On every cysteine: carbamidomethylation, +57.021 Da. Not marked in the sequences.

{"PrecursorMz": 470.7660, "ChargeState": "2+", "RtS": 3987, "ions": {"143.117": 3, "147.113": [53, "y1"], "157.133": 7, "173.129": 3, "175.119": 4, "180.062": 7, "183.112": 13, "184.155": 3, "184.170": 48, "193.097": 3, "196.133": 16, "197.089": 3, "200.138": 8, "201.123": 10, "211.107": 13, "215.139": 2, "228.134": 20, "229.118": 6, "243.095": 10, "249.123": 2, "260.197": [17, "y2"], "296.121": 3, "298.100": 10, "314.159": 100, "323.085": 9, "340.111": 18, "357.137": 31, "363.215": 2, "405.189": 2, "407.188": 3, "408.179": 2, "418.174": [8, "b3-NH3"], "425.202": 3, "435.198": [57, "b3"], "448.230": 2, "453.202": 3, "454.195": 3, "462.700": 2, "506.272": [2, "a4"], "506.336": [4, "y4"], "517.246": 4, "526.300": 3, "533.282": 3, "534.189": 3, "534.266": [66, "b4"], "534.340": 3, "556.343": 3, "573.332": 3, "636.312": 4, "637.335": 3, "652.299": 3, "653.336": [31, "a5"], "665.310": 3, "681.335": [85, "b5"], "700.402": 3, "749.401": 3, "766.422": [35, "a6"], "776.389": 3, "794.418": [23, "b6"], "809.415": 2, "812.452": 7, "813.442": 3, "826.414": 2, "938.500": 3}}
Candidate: RYDVFLK [high]
Modifications: none | Theoretical neutral mass: 939.5178 Da | Explained intensity: 47% | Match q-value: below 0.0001 | From protein: Uncharacterized protein (B9G79_05615, A0A1Z3N6G4) | Measured neutral mass: 939.517 Da | Residues the ladder does not order: R1-D3

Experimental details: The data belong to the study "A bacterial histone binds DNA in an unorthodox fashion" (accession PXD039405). Recorded for this sample: organism: Bdellovibrio bacteriovorus; material: cells; extract: whole cell extract; method: Q Exactive, HCD, 120 min gradient. Protein cleavage by trypsin. These are HCD spectra.